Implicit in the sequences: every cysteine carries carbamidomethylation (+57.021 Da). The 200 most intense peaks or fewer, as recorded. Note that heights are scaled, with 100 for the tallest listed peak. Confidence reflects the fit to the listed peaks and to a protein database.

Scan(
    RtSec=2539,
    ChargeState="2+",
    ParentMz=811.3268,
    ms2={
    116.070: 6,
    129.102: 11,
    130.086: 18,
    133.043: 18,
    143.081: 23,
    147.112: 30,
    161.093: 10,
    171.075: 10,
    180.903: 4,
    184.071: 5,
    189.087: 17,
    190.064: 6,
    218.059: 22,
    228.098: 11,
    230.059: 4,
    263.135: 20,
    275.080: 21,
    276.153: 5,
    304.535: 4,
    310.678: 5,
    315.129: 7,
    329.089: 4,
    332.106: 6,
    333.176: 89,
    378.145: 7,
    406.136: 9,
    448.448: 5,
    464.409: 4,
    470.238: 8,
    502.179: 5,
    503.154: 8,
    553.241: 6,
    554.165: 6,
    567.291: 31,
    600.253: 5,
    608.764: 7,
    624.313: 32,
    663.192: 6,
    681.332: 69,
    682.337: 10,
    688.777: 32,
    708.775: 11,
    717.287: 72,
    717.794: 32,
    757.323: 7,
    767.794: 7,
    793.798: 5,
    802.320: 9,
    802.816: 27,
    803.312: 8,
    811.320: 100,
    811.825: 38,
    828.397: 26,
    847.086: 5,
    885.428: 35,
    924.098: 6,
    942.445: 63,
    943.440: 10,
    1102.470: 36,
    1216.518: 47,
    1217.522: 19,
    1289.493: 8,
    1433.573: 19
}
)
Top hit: STGCNCGGFGGPHGEK [99%]
Monoisotopic mass: 1620.6409 Da
Error: -1.2 ppm
Intensity explained: 77%
Bonds covered: 14 of 15
Protein: Amidohydrolase 3 domain-containing protein (TRIADDRAFT_62053, B3SCP8)
Position in protein: 8-23
Precursor neutral mass: 1620.639 Da
Order not shown by the fragments: S1-T2
Fragment assignments: y3+ 333.18; y14++ 717.29; y7+ 681.33; y10+ 942.45; y12+ 1216.52; y11+ 1102.47; y9+ 885.43; y13++ 688.78; y6+ 624.31; y14++ isotope 717.79; y5+ 567.29; y1+ 147.11; prec-NH3++ 802.82; y8+ 828.40; int(GC) 218.06; int(CN) 275.08; y14+ 1433.57; y12+ isotope 1217.52; y1-NH3+ 130.09; Imm-C(cam) 133.04; b2+ 189.09; b3-H2O+ 228.10; y14-NH3++ 708.78; y1-H2O+ 129.10; b2-H2O+ 171.08; y7+ isotope 682.34; a2+ 161.09; y10+ isotope 943.44; prec-H2O++ 802.32; b4+ 406.14; prec-NH3++ isotope 803.31; y4+ 470.24; b5-NH3+ 503.15; b13+ 1289.49; a4+ 378.15; y12++ 608.76; int(GCN) 332.11; b6-NH3+ 663.19; int(GC-CO) 190.06; b5-H2O+ 502.18; y12-NH3++ 600.25; y2+ 276.15

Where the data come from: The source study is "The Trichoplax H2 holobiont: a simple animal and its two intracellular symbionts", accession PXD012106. Species: Trichoplax sp. H2. Peptides were generated by digestion with trypsin. MS2 spectra: HCD, acquired on Q Exactive.